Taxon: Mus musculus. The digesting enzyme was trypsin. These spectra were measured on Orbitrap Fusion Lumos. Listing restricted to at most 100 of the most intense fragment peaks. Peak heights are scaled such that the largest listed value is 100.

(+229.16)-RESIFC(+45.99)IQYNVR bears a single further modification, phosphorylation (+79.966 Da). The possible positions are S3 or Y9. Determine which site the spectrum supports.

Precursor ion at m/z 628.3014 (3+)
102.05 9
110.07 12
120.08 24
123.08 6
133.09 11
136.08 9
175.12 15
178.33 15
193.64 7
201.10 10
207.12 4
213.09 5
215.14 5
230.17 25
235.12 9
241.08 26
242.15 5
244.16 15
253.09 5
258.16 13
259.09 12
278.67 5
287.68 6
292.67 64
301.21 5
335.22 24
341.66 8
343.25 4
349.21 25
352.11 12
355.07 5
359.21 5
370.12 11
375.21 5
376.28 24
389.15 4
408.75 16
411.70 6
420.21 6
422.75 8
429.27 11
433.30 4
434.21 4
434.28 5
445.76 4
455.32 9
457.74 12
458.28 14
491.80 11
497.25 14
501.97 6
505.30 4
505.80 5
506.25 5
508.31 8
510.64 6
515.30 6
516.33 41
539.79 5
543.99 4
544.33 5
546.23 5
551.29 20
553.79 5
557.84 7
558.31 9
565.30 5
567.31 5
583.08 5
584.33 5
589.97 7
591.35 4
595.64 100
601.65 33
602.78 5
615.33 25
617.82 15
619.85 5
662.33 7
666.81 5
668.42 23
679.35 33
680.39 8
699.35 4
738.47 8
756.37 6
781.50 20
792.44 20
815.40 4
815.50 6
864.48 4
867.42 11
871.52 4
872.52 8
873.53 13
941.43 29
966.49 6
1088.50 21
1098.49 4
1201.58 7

Take y5+ at 679.35, y7+ at 941.43 and y8+ at 1088.50: this evidence fits S3 and not Y9. site: S3 | peptide: (+229.16)-RES(+79.97)IFC(+45.99)IQYNVR.

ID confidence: almost certain
Explained peaks:
102.05,immonium E
120.08,immonium F
136.08,immonium Y
175.12,y1+
193.64,b1++
230.17,intact tag
242.15,int IQ
258.16,b2++
292.67,b3-H3PO4++
341.66,b3++
349.21,b4-H3PO4++
422.75,b5-H3PO4++
497.25,b6-H3PO4++
546.23,b6++
551.29,y4+
553.79,b7-H3PO4++
584.33,b3-H3PO4+
595.64,precursor-H3PO4+++
602.78,b7++
617.82,b8-H3PO4++
662.33,y5-NH3+
666.81,b8++
679.35,y5+
699.35,b9-H3PO4++
756.37,b10-H3PO4++
792.44,y6+
941.43,y7+
1088.50,y8+
1201.58,y9+